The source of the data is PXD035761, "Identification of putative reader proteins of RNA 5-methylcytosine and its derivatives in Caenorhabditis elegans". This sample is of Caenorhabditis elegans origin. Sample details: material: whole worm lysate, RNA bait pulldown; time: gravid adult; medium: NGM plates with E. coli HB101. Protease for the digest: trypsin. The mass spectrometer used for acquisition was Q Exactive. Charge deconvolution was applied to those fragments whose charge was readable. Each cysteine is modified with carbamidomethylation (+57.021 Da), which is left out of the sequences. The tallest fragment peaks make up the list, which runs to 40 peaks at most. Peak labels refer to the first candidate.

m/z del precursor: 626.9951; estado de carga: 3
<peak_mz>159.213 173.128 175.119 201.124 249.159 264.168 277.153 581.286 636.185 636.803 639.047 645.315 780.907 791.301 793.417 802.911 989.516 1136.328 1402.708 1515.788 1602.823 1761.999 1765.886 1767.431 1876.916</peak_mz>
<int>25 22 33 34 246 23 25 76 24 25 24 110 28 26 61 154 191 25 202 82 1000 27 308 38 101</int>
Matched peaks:
173.128  int SL-CO
175.119  y1
201.124  int SL
249.159  a2
277.153  b2
581.286  y9++
636.803  y10-NH3++
645.315  y10++
989.516  y7
1402.708  y11
1515.788  y12
1602.823  y13
1765.886  y14
Rank 1: IYSLLQGDTIEEWRR
How sure: 99%
Chemical formula: C84H131N23O26 | Calculated mass: 1877.9636 Da | Precursor mass error: -0.0 ppm | From protein: U2 snRNP-associated SURP motif-containing protein (sap-140, Q95YF1) | Residues: 414-428 | Protein's organism: Caenorhabditis elegans